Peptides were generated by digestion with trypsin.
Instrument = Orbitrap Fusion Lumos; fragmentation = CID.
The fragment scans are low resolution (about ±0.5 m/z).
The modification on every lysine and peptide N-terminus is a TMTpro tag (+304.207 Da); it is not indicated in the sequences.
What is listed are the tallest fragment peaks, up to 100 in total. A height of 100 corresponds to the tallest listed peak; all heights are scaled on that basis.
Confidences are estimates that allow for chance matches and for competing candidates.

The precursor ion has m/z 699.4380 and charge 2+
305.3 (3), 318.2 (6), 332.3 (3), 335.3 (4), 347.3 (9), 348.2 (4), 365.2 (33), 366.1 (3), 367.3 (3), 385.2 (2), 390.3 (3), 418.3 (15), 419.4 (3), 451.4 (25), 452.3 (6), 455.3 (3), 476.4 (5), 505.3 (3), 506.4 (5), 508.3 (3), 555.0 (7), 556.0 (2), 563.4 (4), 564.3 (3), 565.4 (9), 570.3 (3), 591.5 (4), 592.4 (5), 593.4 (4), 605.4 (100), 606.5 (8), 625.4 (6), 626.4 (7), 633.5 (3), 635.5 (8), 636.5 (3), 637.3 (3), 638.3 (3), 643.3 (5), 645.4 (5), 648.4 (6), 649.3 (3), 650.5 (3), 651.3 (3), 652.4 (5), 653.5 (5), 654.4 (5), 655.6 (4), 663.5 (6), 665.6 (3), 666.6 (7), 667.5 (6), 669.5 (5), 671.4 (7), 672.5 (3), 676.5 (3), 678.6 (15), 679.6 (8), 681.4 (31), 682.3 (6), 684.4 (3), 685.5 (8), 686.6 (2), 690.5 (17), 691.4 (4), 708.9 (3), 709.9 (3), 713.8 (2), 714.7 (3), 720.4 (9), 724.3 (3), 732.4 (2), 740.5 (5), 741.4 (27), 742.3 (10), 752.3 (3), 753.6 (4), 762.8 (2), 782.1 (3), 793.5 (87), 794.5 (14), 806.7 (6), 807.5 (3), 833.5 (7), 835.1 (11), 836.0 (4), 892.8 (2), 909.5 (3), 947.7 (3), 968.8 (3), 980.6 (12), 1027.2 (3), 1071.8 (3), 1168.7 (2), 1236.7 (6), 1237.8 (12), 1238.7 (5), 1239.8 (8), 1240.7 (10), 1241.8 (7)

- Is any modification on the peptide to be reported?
  No modifications to list.

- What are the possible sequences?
  LFIDPGK (almost certain)

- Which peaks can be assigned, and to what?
  a1	390.3
b1	418.3
b1 isotope	419.4
y1	451.4
y1 isotope	452.3
y2	508.3
b2	565.4
y3	605.4
y3 isotope	606.5
a3	650.5
b3	678.6
b3 isotope	679.6
precursor-H2O++	690.5
y4	720.4
b4	793.5
b4 isotope	794.5
y5	833.5
b6	947.7
y6	980.6

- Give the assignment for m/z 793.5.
  m/z 793.5 is b4: the first 4 residues (LFID), charge 1+.

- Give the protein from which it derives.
  H/ACA ribonucleoprotein complex subunit 1 (Gar1, Q7KVQ0), residues 141 to 147.

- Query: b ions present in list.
  b1, b2, b3, b4 and b6.